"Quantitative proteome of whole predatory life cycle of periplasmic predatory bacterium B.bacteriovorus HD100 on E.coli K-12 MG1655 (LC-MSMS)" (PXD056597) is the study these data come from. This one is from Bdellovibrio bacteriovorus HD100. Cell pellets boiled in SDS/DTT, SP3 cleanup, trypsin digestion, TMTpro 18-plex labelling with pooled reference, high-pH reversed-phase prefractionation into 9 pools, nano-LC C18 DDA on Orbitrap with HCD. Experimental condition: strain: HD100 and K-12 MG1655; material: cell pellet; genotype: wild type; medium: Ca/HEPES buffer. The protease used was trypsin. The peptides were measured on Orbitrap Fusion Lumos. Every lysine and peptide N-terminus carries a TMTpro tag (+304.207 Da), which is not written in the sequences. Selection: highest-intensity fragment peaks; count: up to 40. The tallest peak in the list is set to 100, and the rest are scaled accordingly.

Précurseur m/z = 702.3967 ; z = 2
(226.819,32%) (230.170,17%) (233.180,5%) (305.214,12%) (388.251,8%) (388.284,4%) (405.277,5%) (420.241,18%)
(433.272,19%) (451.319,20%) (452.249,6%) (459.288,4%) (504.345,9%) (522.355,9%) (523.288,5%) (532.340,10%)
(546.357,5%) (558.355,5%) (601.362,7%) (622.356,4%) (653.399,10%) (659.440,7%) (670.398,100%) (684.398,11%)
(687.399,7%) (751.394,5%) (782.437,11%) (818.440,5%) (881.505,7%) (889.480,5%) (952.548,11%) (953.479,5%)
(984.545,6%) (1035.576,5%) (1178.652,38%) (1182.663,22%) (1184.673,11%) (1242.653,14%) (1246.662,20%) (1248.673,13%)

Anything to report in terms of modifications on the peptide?
Yes; oxidation on M1.

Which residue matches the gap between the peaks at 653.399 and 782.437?
Delta = 129.038; match: glutamate (E) (residue mass 129.043).

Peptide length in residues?
7 residues.

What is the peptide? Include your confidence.
1. M[Oxidation]AVEMAK	0.99

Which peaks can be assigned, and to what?
y1 +K at 451.32; y2 +A at 522.36; y3 +M at 653.40; y4 +E at 782.44; y5 +V at 881.51; y6 +A at 952.55; b1 +M[Oxidation] at 452.25; b2 +A at 523.29; b3 +V at 622.36; b4 +E at 751.39; b6 +MA at 953.48; y2-H2O at 504.35; b2-CH4SO at 459.29; b3-CH4SO at 558.36; b4-CH4SO at 687.40; b5-CH4SO at 818.44; b6-CH4SO at 889.48; precursor-CH4SO(2+) at 670.40; whole tag at 305.21